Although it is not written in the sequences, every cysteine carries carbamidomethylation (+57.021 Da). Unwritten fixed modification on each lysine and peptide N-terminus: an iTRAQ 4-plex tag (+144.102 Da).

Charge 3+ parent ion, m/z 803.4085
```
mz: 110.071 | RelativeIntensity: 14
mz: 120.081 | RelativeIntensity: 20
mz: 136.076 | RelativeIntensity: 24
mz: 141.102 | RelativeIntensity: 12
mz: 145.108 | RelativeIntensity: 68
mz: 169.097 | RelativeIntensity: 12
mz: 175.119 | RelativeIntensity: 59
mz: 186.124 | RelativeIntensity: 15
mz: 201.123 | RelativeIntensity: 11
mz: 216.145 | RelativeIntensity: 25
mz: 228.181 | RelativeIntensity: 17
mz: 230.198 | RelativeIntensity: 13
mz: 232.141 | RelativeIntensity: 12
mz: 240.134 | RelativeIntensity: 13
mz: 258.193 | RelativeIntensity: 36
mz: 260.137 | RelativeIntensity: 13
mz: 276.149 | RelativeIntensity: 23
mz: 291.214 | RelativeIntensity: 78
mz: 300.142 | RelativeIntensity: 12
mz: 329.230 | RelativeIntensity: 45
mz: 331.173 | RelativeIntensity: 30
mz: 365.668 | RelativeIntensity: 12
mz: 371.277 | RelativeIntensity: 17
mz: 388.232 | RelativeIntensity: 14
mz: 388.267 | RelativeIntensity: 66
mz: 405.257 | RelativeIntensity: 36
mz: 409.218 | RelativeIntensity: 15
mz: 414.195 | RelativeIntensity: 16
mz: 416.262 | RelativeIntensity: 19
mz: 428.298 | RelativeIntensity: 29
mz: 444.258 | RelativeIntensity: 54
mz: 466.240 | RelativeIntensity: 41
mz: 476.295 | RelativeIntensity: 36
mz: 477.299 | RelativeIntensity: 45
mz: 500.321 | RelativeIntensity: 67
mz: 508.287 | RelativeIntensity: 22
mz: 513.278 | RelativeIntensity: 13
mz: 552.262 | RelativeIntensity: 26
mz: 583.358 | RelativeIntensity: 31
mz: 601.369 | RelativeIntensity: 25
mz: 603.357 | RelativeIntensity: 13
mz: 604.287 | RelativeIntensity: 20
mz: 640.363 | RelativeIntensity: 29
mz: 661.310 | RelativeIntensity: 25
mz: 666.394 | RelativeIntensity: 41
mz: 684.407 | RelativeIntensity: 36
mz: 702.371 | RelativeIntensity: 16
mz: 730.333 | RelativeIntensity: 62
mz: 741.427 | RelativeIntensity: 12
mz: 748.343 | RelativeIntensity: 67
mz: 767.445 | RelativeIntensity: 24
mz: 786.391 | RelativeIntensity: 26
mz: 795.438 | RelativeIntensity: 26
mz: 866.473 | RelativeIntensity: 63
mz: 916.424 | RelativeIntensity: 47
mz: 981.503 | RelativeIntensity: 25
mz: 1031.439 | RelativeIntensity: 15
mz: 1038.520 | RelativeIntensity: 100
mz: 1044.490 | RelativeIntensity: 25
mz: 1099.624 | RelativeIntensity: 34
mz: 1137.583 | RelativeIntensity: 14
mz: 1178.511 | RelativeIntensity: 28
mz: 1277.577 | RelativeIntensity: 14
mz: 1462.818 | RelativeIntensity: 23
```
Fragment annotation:
mz,ion
175.119,y1
409.218,y3
508.287,y4
795.438,y7
866.473,y8
981.503,y9
1038.520,y10
1137.583,y11
260.137,b1
331.173,b2
444.258,b3
604.287,b4
661.310,b5
748.343,b6
916.424,b8
1044.490,b10
702.371,y14-H2O²⁺
730.333,b6-H2O
232.141,a1
416.262,a3
240.134,int PAA
120.081,Imm-F
145.108,intact tag
Suggested sequence: DAICGSPAAGLNVGN(deam)ATSVVFSR 0.99
Modifications: deamidation on N15
Formula: C99[13C]3H166N29[15N]O35S
Calculated monoisotopic mass: 2407.1924 Da
Error: +4.7 ppm
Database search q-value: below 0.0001
Stretches of unproven order: P7-A8, A9-G10, L11-N12, T17-V19, F21-S22

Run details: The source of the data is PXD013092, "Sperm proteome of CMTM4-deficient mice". Organism: Mus musculus. The protein sample was treated with trypsin for digestion. Spectrometer: Q Exactive.